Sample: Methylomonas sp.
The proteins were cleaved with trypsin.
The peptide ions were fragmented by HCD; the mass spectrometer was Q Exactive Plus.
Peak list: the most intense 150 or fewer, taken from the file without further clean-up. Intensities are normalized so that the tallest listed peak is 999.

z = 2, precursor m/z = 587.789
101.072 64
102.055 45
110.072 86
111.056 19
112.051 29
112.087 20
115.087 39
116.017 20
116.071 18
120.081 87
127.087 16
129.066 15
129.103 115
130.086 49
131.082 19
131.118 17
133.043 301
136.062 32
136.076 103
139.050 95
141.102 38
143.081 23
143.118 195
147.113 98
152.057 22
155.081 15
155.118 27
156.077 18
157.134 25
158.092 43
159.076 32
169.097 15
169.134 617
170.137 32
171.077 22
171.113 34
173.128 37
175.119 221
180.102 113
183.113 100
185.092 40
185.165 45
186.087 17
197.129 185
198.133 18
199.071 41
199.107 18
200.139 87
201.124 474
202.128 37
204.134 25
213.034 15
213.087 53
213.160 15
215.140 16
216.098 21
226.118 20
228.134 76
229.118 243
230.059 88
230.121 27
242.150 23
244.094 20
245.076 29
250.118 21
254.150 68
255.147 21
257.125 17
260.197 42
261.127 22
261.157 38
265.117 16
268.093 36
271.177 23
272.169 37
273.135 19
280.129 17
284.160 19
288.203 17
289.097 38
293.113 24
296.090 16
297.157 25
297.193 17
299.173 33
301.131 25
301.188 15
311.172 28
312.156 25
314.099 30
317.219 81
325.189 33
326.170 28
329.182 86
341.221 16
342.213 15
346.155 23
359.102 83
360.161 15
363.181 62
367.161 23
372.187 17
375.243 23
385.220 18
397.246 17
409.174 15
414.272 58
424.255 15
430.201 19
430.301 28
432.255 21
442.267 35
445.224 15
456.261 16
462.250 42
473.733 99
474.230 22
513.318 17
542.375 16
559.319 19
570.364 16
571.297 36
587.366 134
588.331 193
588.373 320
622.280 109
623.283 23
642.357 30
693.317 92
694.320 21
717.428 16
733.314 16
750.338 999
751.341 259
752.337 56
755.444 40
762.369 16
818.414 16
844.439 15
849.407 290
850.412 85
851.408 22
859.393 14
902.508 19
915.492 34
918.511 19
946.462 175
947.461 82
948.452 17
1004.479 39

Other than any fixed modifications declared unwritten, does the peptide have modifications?
Affirmative: carbamidomethylation on C7.

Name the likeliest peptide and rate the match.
{"LDPVGAC(cam)VGMR": 0.99}

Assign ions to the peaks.
112.087: R-NH3 immonium
133.043: C(cam) immonium
158.092: y1-NH3
175.119: y1
201.124: a2
202.128: a2 M+1
228.134: int VGA
229.118: b2
230.121: b2 M+1
254.150: int PVG
289.097: int GAC(cam)
312.156: int DPV
325.189: int PVGA
326.170: b3
346.155: y3-NH3
363.181: y3
367.161: y7-NH3++
445.224: y4-NH3
462.250: y4
473.733: y9++
474.230: y9++ M+1
622.280: y5
623.283: y5 M+1
693.317: y6
694.320: y6 M+1
733.314: y7-NH3
750.338: y7
751.341: y7 M+1
849.407: y8
850.412: y8 M+1
851.408: y8 M+2
946.462: y9
947.461: y9 M+1

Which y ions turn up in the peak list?
y1, y3, y4, y5, y6, y7, y8 and y9.

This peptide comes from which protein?
Transcription termination/antitermination protein NusA (nusA, A0A177N0N9, Methylomonas koyamae), residues 253 to 263.

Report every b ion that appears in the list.
b2 and b3.